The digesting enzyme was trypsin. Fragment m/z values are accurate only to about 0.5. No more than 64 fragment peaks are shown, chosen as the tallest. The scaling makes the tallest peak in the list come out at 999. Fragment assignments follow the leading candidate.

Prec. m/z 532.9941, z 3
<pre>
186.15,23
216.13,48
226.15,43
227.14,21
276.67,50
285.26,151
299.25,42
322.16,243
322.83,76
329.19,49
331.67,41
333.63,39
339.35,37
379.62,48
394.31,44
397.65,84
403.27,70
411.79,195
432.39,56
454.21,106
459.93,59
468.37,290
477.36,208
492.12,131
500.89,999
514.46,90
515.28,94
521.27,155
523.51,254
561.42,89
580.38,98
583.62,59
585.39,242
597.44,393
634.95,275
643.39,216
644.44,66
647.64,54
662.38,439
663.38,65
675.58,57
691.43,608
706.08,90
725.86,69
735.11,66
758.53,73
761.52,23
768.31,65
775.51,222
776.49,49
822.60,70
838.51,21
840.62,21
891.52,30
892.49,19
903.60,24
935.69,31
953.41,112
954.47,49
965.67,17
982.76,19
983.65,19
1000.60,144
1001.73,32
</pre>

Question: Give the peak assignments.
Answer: y4 432.39; y5 +E 561.42; y6 +T 662.38; y7 +I 775.51; y8 +Q 903.60; y9 +P 1000.60; y9^2+ 500.89; y13^2+ 735.11; b5 597.44; b5^2+ 299.25; b7 +PQ 822.60; b7^2+ 411.79; b8 +I 935.69; b8^2+ 468.37; b10^2+ +TE 583.62; b12^2+ +AL 675.58; b5-17 580.38; y6 M+1 663.38; y7 M+1 776.49; y9 M+1 1001.73

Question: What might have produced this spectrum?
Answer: KKQIVPQITEALTK (very strong, 99%)